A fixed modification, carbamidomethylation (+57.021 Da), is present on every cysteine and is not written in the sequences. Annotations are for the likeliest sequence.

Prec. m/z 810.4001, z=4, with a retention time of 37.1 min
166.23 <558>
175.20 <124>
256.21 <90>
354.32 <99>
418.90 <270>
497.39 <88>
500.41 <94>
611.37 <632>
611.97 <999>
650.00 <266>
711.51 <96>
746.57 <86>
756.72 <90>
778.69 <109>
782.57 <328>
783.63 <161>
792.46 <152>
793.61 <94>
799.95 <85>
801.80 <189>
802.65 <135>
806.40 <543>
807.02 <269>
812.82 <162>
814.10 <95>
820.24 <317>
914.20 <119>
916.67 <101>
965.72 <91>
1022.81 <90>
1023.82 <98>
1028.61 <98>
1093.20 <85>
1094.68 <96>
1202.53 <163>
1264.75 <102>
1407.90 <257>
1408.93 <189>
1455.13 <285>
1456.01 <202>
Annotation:
y2^2 166.23
y1 175.20
y6^2 354.32
y7^2 418.90
b4 500.41
y16^3 611.37
y17^3 650.00
b7 711.51
b8 782.57
b8+i 783.63
y27^3 914.20
y16^2 916.67
y18^2 1023.82
y30^3 1028.61
b12 1094.68
b24^2 1202.53
y24^2 or a14 1264.75
b15 1407.90
b15+i 1408.93
b29^2 1455.13
Assignment: RTEIPGGAPASGVVN[Deamidated]GRPQNTLNDESSSDRR
Certainty: likely
Could also be: RTEIPGGAPASGVVNGRPQNTLN[Deamidated]DESSSDRR, long shot
Precursor neutral mass: 3237.571 Da

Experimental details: Taxon: Toxoplasma gondii. Digested with trypsin. What were the spectra measured on? Orbitrap Eclipse. Fragment tolerance: 0.5 m/z.